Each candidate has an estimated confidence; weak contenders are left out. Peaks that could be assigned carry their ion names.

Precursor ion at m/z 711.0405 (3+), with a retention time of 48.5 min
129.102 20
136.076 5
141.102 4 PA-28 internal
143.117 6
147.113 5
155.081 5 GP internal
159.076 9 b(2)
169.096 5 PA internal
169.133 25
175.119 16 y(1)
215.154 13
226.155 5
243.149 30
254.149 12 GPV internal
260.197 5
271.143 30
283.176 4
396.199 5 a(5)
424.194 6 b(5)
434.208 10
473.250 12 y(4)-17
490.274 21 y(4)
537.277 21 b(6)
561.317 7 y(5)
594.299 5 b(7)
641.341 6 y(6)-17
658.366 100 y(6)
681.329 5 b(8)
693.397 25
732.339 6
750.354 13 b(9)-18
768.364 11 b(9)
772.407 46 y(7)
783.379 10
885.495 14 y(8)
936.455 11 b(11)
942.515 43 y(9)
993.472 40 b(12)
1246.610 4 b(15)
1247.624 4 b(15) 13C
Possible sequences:
* SAAGHLGSSPAGPVGINPAPFAR - 99%
Mods: none
Chemical formula: C94H147N29O28
Mass error: +1.2 ppm
Share of listed intensity explained: 68%
Cleavages seen: 15 of 22
Protein match: Decreased expression in renal and prostate cancer protein (Derpc, P0CG14)
Residues: 453-475
Measured neutral mass: 2130.100 Da

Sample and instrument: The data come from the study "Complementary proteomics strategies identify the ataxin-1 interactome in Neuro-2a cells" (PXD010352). Organism(s): Mus musculus. Sample conditions: strain: Neuro-2a; material: cell lysate pulldown; genotype: GFP-ataxin-1[85Q] expression; treatment: arsenite; dose: 300 uM; time: 1 h arsenite after 24 h transfection; extract: GFP-trap pulldown. Proteins were proteolysed with trypsin. Instrument of acquisition: Q Exactive.